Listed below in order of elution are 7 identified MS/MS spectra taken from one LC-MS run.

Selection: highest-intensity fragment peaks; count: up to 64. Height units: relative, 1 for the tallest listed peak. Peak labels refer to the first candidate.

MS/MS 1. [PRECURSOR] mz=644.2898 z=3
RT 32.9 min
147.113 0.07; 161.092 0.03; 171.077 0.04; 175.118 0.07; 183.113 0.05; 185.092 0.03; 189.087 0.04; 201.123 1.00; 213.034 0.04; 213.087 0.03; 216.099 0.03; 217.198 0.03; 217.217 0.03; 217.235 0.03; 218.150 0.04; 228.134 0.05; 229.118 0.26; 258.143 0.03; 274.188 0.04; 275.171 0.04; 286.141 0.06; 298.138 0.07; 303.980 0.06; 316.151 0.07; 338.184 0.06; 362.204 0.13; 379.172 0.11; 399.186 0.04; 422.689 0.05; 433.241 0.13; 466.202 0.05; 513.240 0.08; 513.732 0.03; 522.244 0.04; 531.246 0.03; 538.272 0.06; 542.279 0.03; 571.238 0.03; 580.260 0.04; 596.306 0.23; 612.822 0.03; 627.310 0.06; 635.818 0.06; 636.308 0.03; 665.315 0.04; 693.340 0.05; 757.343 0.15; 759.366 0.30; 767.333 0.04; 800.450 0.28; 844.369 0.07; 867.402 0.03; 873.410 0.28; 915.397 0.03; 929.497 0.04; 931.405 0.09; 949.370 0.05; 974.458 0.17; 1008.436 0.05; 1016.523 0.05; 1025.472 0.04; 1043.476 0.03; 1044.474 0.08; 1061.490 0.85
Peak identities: 175.118: y1 +R, 757.343: y7, 379.172: y7^2+, 844.369: y8 +S, 422.689: y8^2+, 931.405: y9 +S, 466.202: y9^2+, 1044.474: y10 +I, 580.260: y11^2+ +D, 665.315: y13^2+ +GL, 693.340: y7-CH4SO, 867.402: y9-CH4SO, 213.087: b2-H2O
Call: ETENQGLDISSPGM[+15.9949]SGHR, 0.90
Monoisotopic mass: 1929.8487 Da | Explained intensity: 14%

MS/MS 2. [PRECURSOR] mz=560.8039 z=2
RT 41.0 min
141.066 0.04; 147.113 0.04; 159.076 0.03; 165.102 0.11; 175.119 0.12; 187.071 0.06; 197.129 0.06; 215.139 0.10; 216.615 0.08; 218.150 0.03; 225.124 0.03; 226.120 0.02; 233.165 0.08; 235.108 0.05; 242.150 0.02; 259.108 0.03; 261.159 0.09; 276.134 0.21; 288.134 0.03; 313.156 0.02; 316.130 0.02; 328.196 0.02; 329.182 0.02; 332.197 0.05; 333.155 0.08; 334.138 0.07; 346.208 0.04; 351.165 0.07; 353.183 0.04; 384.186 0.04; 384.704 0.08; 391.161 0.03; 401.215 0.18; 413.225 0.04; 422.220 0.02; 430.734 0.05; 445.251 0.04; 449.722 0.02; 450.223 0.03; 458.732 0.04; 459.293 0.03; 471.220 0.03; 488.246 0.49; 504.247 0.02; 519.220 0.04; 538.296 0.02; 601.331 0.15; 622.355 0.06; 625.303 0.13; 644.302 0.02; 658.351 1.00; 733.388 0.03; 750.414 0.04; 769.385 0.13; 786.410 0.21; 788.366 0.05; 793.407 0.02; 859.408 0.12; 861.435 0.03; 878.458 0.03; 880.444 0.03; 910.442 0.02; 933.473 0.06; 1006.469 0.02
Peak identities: 147.113: y1 +K, 218.150: y2 +A, 346.208: y3 +Q, 459.293: y4 +I, 622.355: y5 +Y, 750.414: y6 +Q, 328.196: y3-H2O, 329.182: y3-NH3, 733.388: y6-NH3, 225.124: b2-H2O, 353.183: b3-H2O, 644.302: b5-H2O, 215.139: a2
Call: ELQQYIQAK, 0.90
Monoisotopic mass: 1119.5924 Da | Explained intensity: 10%

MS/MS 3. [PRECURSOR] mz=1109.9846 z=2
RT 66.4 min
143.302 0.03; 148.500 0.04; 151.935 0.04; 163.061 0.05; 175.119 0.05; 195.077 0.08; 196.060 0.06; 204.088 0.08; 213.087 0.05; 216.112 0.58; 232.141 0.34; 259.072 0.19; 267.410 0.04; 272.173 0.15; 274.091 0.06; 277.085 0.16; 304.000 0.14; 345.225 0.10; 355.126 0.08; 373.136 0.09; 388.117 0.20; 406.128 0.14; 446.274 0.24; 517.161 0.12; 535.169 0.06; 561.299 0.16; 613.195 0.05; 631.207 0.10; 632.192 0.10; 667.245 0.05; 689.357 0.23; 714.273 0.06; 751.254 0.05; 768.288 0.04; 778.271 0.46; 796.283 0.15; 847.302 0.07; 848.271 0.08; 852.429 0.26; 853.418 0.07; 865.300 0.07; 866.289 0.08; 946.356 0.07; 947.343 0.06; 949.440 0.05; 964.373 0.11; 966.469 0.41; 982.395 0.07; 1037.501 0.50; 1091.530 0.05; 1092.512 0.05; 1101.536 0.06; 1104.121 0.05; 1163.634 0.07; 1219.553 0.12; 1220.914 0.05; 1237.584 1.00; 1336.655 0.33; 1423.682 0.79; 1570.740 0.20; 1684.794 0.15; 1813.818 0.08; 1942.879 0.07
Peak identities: 175.119: y1 +R, 232.141: y2 +G, 345.225: y3 +I, 446.274: y4 +T, 561.299: y5 +D, 689.357: y6 +Q, 852.429: y7 +Y, 966.469: y8 +N, 1037.501: y9 +A, 1237.584: y11 +EA, 1336.655: y12 +V, 1423.682: y13 +S, 1570.740: y14 +F, 1684.794: y15 +N, 1813.818: y16 +E, 1942.879: y17 +E, 277.085: b2 +EM[+15.9949], 406.128: b3 +E, 535.169: b4 +E, 796.283: b6 +NF, 949.440: y8-NH3, 213.087: b2-CH4SO, 259.072: b2-H2O, 388.117: b3-H2O, 517.161: b4-H2O, 631.207: b5-H2O, 632.192: b5-NH3, 778.271: b6-H2O, 865.300: b7-H2O, 866.289: b7-NH3, 964.373: b8-H2O, 768.288: a6, 355.126: internal-EEN-H2O, 373.136: internal-EEN
Call: EM[+15.9949]EENFSVEAANYQDTIGR, 0.99
Monoisotopic mass: 2217.9484 Da | Explained intensity: 75%

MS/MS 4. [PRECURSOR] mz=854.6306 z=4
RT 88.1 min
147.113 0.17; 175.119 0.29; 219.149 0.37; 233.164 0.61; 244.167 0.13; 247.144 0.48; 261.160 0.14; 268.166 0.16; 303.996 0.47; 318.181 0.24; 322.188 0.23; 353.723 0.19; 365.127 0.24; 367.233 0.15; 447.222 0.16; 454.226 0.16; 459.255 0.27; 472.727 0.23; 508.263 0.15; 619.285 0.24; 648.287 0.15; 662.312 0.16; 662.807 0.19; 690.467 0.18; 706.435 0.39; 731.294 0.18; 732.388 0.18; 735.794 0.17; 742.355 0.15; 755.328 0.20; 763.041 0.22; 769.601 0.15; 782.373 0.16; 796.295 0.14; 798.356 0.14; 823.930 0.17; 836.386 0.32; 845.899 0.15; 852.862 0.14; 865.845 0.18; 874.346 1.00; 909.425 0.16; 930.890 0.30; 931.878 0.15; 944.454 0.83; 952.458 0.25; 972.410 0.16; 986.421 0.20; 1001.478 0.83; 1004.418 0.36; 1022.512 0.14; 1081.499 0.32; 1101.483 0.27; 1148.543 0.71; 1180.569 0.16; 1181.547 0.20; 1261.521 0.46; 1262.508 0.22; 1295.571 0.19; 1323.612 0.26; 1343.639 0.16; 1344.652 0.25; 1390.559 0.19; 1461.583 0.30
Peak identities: 147.113: y1 +K, 459.255: y5, 619.285: y6 +C[+57.0215], 944.454: y9 +PDI, 472.727: y9^2+, 1001.478: y10 +G, 1148.543: y11 +F, 1295.571: y12 +M[+15.9949], 648.287: y12^2+, 1101.483: y30^3+, 261.160: b2 +LF, 1004.418: b18^2+, 1344.652: y13-CH4SO, 662.807: b12-H2O^2+, 233.164: a2, 454.226: internal-PAGLD
Call: LFPAGLDQTDM[+15.9949]HGDSEYNIM[+15.9949]FGPDIC[+57.0215]GPGTK, 0.90
Monoisotopic mass: 3414.4843 Da | Explained intensity: 33%

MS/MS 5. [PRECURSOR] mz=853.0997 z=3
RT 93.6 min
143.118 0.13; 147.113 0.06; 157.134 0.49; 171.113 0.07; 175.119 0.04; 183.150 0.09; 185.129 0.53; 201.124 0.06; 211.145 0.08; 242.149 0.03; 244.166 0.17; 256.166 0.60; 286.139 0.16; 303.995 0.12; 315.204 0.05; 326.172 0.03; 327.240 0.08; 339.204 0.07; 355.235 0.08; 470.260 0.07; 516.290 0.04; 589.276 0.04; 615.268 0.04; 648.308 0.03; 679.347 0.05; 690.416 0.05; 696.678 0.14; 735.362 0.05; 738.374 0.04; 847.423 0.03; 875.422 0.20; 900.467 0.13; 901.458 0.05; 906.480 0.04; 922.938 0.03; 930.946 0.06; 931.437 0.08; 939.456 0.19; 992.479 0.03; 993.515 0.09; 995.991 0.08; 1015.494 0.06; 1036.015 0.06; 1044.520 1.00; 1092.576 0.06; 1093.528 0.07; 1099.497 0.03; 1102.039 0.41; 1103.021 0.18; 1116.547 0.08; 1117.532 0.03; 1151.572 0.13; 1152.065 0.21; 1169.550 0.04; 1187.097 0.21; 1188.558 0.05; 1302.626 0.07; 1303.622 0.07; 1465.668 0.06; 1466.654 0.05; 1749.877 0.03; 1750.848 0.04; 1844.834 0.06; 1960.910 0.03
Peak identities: 147.113: y1 +K, 244.166: y2 +P, 315.204: y3 +A, 900.467: y7, 1015.494: y8 +D, 1116.547: y9 +T, 1302.626: y10 +W, 1465.668: y11 +Y, 875.422: y14^2+ +GNL, 939.456: y15^2+ +Q, 995.991: y16^2+ +I, 1044.520: y17^2+ +P, 1102.039: y18^2+ +D, 1151.572: y19^2+ +V, 1187.097: y20^2+ +A, 185.129: b2 +AI, 256.166: b3 +A, 355.235: b4 +V, 470.260: b5 +D, 930.946: y15-NH3^2+, 1036.015: y17-NH3^2+, 1093.528: y18-NH3^2+, 157.134: a2, 327.240: a4, 847.423: p-NH3^3+, 143.118: internal-AV-CO, 171.113: internal-AV, 183.150: internal-PI-CO, 211.145: internal-PI, 242.149: internal-IQ, 286.139: internal-AVD, 326.172: internal-DPI, 339.204: internal-PIQ, 1152.065: y19^2+ isotope, 1303.622: y10 isotope
Call: AIAVDPIQGNLYWTDWNREAPK, 0.99
Monoisotopic mass: 2556.2761 Da | Explained intensity: 79%
Probable second peptide in the scan: DLQEEVSNLYNNIR/2 at m/z 853.92, with 175.119: y1, 516.290: y4, 906.480: y7, 993.515: y8, 1092.576: y9

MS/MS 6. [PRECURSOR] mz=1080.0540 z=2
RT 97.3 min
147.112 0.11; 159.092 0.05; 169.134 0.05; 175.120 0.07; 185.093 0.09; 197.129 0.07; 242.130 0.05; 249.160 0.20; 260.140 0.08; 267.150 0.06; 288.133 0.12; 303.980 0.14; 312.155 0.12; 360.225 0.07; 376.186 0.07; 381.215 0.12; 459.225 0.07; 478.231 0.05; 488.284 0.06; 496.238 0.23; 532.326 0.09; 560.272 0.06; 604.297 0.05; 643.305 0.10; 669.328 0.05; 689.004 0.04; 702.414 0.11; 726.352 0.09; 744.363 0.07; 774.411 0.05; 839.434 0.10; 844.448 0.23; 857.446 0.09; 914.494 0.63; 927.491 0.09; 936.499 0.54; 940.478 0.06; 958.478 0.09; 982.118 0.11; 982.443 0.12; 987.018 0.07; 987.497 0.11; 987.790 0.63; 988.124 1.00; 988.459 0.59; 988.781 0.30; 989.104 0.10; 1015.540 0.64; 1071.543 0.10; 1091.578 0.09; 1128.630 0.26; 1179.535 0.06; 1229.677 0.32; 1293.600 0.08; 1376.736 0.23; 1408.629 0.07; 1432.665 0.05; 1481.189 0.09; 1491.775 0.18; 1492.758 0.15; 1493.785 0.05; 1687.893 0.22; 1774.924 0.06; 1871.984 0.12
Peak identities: 147.112: y1 +K, 360.225: y3 +NV, 488.284: y4 +Q, 702.414: y6 +TL, 914.494: y8 +PD, 1015.540: y9 +T, 1128.630: y10 +I, 1229.677: y11 +T, 1376.736: y12 +F, 1491.775: y13 +D, 1687.893: y15 +PV, 844.448: y15^2+, 1774.924: y16 +S, 1871.984: y17 +P, 936.499: y17^2+, 987.018: y18^2+ +T, 288.133: b2 +WT, 927.491: y17-H2O^2+, 260.140: a2, 1071.543: p-NH3^2+, 169.134: internal-PV-CO, 185.093: internal-PS, 197.129: internal-PV, 312.155: internal-PVD, 381.215: internal-PSPV, 459.225: internal-PVDF, 496.238: internal-PSPVD, 560.272: internal-PVDFT, 643.305: internal-PSPVDF, 159.092: Imm-W
Call: WTPSPVDFTITPDTLQNVK, 0.99
Monoisotopic mass: 2158.0946 Da | Explained intensity: 51%

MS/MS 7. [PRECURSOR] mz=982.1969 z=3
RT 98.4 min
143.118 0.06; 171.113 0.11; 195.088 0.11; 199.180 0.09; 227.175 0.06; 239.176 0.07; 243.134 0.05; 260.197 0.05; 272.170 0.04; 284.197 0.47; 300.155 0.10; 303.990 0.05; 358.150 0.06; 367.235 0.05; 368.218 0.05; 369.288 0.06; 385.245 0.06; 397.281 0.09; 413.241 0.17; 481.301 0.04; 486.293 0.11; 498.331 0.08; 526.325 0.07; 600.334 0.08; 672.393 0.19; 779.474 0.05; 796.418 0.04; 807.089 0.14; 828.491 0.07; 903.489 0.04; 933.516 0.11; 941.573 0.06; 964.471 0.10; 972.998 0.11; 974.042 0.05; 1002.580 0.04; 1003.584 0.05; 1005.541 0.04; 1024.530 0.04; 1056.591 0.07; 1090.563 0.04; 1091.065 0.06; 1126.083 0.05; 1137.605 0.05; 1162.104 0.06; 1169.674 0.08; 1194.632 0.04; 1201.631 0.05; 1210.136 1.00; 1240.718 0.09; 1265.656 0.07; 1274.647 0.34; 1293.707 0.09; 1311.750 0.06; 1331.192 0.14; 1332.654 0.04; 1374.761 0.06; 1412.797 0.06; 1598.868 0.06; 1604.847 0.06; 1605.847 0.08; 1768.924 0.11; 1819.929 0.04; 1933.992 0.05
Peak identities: 260.197: y2 +IK, 486.293: y4 +PE, 600.334: y5 +N, 1090.563: y18^2+, 1126.083: y19^2+ +A, 1210.136: y21^2+ +PA, 1274.647: y22^2+ +E, 1331.192: y23^2+ +I, 171.113: b2 +GL, 284.197: b3 +L, 397.281: b4 +I, 526.325: b5 +E, 1024.530: y17-H2O^2+, 1265.656: y22-H2O^2+, 143.118: a2, 369.288: a4, 498.331: a5, 199.180: internal-LL-CO, 227.175: internal-LL, 243.134: internal-IE, 1091.065: y18^2+ isotope
Call: GLLIEPAANSYLLAERDIYLENPEIK, 0.90
Monoisotopic mass: 2943.5593 Da | Explained intensity: 51%
Probable second peptide in the scan: VPGIDATAALDIGVPDVTLK/2 at m/z 983.05, with 367.235: b4, 672.393: y6, 796.418: b9, 941.573: y9, 1056.591: y10, 1169.674: y11, 1194.632: b13, 1240.718: y12, 1293.707: b14, 1311.750: y13, 1412.797: y14, 1598.868: y16, 1604.847: b17

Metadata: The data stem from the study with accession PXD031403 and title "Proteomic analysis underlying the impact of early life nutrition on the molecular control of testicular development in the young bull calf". Sample organism: Bos taurus. Sample conditions: material: testes parenchyma. Cleavage enzyme: trypsin. Spectra were acquired by HCD fragmentation; the instrument was Q Exactive.